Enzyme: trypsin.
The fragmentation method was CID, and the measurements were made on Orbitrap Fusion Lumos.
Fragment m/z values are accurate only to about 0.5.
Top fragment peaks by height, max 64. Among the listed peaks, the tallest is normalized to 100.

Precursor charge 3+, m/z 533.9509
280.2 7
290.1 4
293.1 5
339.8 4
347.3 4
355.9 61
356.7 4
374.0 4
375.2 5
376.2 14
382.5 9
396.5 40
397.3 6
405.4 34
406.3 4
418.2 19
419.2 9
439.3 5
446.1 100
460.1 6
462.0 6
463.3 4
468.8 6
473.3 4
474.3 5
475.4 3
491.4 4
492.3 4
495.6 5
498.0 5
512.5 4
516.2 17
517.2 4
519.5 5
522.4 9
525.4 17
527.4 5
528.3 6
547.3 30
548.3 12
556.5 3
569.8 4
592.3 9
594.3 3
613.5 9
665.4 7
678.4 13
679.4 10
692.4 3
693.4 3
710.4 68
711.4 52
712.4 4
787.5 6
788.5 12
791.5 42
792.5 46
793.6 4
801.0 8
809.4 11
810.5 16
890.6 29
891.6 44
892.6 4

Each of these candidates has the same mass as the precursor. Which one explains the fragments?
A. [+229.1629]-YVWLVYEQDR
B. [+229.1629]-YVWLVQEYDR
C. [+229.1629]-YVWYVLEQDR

A. b and y ions matched: 12 for A, 10 for B and 6 for C.

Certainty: 99%
Annotated peaks: 290.1 [y2], 355.9 [y5++], 405.4 [y6++], 418.2 [y3], 446.1 [b5++], 462.0 [y7++], 547.3 [y4], 548.3 [y4 M+1], 678.4 [b3], 692.4 [y5-H2O], 710.4 [y5], 791.5 [b4], 809.4 [y6], 890.6 [b5]